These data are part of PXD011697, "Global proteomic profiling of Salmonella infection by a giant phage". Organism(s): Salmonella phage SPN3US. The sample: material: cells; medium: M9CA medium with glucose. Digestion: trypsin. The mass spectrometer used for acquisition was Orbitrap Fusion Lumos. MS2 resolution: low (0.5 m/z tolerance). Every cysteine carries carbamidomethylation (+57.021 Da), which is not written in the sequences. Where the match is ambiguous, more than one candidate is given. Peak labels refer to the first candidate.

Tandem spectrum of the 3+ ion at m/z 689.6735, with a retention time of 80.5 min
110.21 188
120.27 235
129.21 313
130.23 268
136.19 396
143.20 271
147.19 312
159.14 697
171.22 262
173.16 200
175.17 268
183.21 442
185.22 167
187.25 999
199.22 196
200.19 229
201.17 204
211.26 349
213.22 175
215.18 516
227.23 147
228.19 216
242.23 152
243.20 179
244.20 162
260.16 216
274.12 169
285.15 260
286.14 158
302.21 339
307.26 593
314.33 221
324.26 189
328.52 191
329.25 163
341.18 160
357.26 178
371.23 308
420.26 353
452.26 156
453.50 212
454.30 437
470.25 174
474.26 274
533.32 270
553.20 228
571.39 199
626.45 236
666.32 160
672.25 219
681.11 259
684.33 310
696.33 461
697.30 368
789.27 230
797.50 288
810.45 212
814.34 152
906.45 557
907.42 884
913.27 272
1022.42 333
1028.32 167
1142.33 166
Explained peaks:
m/z 147.19: y1
m/z 307.26: y2
m/z 420.26: y3
m/z 533.32: y4
m/z 696.33: y5
m/z 215.18: b2
m/z 314.33: b3
m/z 474.26: b4
m/z 571.39: b5
m/z 129.21: y1-H2O
m/z 666.32: b6-H2O
m/z 454.30: b8-H2O(2+)
m/z 187.25: a2
m/z 797.50: b7 or y13(2+)
m/z 136.19: Imm-Y
Proposed peptides:
1. TIVCPLIQNDGCYLLCK, probability 99%
Modified residues: only the fixed ones
Chemical formula: C89H147N23O27S3
Matched intensity: 32%
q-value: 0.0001
Neutral mass: 2065.999 Da
Order not fixed by the main ion series: T1-I2, L6-C12